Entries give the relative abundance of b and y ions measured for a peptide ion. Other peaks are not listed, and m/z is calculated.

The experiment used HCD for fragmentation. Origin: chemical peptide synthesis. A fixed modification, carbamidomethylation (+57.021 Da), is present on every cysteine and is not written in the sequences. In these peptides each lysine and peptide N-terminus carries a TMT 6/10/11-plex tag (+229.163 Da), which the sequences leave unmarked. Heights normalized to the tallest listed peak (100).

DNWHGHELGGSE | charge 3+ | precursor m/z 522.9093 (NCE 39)
BEGIN PEAKS
148.060 (Intensität 92) (y1)
235.092 (Intensität 33) (y2)
292.114 (Intensität 1) (y3)
345.197 (Intensität 21) (b1)
391.693 (Intensität 15) (b4(2+))
420.204 (Intensität 26) (b5(2+))
459.240 (Intensität 29) (b2)
462.219 (Intensität 1) (y5)
488.733 (Intensität 85) (b6(2+))
553.254 (Intensität 100) (b7(2+))
609.796 (Intensität 13) (b8(2+))
638.307 (Intensität 17) (b9(2+))
645.319 (Intensität 28) (b3)
666.818 (Intensität 11) (b10(2+))
710.334 (Intensität 4) (b11(2+))
782.378 (Intensität 30) (b4)
839.400 (Intensität 40) (b5)
976.459 (Intensität 1) (b6)
END PEAKS

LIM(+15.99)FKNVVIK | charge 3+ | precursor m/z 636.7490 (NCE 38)
BEGIN PEAKS
343.254 (Intensität 100) (b1)
344.252 (Intensität 12) (y4(2+))
376.276 (Intensität 84) (y1)
456.338 (Intensität 49) (b2)
489.360 (Intensität 64) (y2)
554.354 (Intensität 11) (b5(2+))
588.428 (Intensität 71) (y3)
603.374 (Intensität 7) (b3)
611.375 (Intensität 21) (b6(2+))
653.437 (Intensität 32) (y7(2+))
660.909 (Intensität 17) (b7(2+))
687.497 (Intensität 19) (y4)
710.444 (Intensität 18) (b8(2+))
726.954 (Intensität 7) (y8(2+))
750.442 (Intensität 3) (b4)
766.986 (Intensität 8) (b9(2+))
783.496 (Intensität 9) (y9(2+))
801.540 (Intensität 21) (y5)
1532.964 (Intensität 4) (b9)
END PEAKS

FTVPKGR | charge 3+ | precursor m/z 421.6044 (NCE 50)
BEGIN PEAKS
175.119 (Intensität 56) (y1)
232.140 (Intensität 30) (y2)
343.729 (Intensität 6) (y4(2+))
377.239 (Intensität 100) (b1)
478.286 (Intensität 70) (b2)
577.355 (Intensität 13) (b3)
589.398 (Intensität 2) (y3)
686.451 (Intensität 11) (y4)
785.519 (Intensität 1) (y5)
886.567 (Intensität 2) (y6)
END PEAKS

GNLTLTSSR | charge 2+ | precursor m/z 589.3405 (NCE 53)
BEGIN PEAKS
175.119 (Intensität 52) (y1)
262.151 (Intensität 11) (y2)
287.192 (Intensität 26) (b1)
349.183 (Intensität 9) (y3)
401.235 (Intensität 100) (b2)
450.231 (Intensität 7) (y4)
514.319 (Intensität 54) (b3)
563.315 (Intensität 4) (y5)
615.366 (Intensität 33) (b4)
664.362 (Intensität 3) (y6)
728.450 (Intensität 4) (b5)
END PEAKS

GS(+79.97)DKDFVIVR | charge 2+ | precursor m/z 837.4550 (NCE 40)
BEGIN PEAKS
175.119 (Intensität 78) (y1)
274.187 (Intensität 12) (y2)
287.192 (Intensität 11) (b1)
387.271 (Intensität 11) (y3)
486.340 (Intensität 6) (y4)
521.255 (Intensität 2) (b5(2+))
553.350 (Intensität 19) (y7(2+))
569.217 (Intensität 4) (b3)
610.864 (Intensität 4) (y8(2+))
633.408 (Intensität 100) (y5)
644.323 (Intensität 3) (b7(2+))
748.435 (Intensität 7) (y6)
1105.693 (Intensität 19) (y7)
1220.720 (Intensität 3) (y8)
END PEAKS

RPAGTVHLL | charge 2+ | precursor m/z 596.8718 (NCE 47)
BEGIN PEAKS
132.102 (Intensität 4) (y1)
245.186 (Intensität 13) (y2)
306.195 (Intensität 9) (b4(2+))
356.719 (Intensität 67) (b5(2+))
382.245 (Intensität 13) (y3)
386.271 (Intensität 100) (b1)
406.253 (Intensität 32) (b6(2+))
474.782 (Intensität 32) (b7(2+))
554.361 (Intensität 7) (b3)
611.383 (Intensität 12) (b4)
712.430 (Intensität 91) (b5)
807.472 (Intensität 2) (y8)
811.499 (Intensität 71) (b6)
948.558 (Intensität 4) (b7)
END PEAKS